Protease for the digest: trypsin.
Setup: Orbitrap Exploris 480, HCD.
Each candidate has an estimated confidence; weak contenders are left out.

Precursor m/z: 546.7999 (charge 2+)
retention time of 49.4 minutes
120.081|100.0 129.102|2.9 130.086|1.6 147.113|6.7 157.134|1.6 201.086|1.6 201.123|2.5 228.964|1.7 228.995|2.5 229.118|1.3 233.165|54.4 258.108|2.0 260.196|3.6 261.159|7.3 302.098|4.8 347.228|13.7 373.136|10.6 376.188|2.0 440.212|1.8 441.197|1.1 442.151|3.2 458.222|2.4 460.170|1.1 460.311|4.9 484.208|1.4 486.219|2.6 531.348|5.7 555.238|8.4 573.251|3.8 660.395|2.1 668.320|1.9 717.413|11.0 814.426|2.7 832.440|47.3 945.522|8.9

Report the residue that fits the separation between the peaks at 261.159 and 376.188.
The step is 115.029; aspartate (D) has residue mass 115.027 and matches it.

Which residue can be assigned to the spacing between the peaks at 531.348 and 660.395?
The two peaks differ by 129.047; this matches glutamate (E), residue mass 129.043.

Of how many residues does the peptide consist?
It has 10 residues.

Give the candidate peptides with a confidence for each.
FLDGEAISIK, probability 0.99

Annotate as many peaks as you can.
120.081,immonium F
233.165,a2
832.440,y8
347.228,y3
717.413,y7
373.136,int. DGEA
945.522,y9
261.159,b2
147.113,y1
531.348,y5
460.311,y4
302.098,int. DGE
260.196,y2
129.102,y1-H2O
814.426,y8-H2O
201.123,int. IS
660.395,y6
258.108,int. GEA
376.188,b3
201.086,int. EA
130.086,y1-NH3
229.118,int. LD

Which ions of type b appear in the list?
b2 and b3.

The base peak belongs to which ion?
The ion immonium F accounts for m/z 120.081: the immonium ion of phenylalanine.

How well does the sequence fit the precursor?
The computed m/z is 546.8004; the error is therefore -0.9 ppm.

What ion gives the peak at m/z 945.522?
m/z 945.522 corresponds to y9, i.e. the last 9 residues (LDGEAISIK), charge 1+.